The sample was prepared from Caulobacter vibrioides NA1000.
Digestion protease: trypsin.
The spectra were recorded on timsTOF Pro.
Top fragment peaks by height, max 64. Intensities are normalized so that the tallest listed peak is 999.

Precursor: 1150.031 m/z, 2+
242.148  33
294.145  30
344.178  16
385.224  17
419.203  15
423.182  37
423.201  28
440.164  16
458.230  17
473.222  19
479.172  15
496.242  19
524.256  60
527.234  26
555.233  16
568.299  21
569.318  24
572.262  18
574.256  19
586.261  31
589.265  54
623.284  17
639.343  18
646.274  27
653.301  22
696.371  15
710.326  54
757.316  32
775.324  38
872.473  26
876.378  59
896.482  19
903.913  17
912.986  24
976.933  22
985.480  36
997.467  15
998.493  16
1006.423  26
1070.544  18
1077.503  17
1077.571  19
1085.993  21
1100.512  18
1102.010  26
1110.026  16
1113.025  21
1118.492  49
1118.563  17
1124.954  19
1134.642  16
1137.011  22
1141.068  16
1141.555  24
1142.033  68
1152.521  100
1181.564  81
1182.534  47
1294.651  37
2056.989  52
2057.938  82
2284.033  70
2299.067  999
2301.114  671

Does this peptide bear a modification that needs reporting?
Yes, report oxidation on M20.

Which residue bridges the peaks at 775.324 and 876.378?
Delta = 101.054; match: threonine (T) (residue mass 101.048).

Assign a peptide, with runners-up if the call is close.
QLESMGETELPSSTVGEMVM[+15.9949]K (confidence 0.90) or QLESMGETELPSSTVGEM[+15.9949]VMK (confidence 0.10)

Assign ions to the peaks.
* 294.145 = y2
* 524.256 = y4
* 653.301 = y5
* 710.326 = y6
* 997.467 = y9
* 1181.564 = y11
* 1294.651 = y12
* 2057.938 = y19
* 1085.993 = y20++
* 242.148 = b2
* 458.230 = b4
* 589.265 = b5
* 775.324 = b7
* 876.378 = b8
* 1118.492 = b10
* 1077.503 = y20-NH3++
* 757.316 = b7-H2O
* 1100.512 = b10-H2O
* 473.222 = ETEL internal
Probably mixed in: AVASPAAAGVTYELGGPTVYTM[+15.9949]R [z=2] - y3 423.201, y4 586.261, b8 639.343, b9 696.371, b11 896.482, y20 2056.989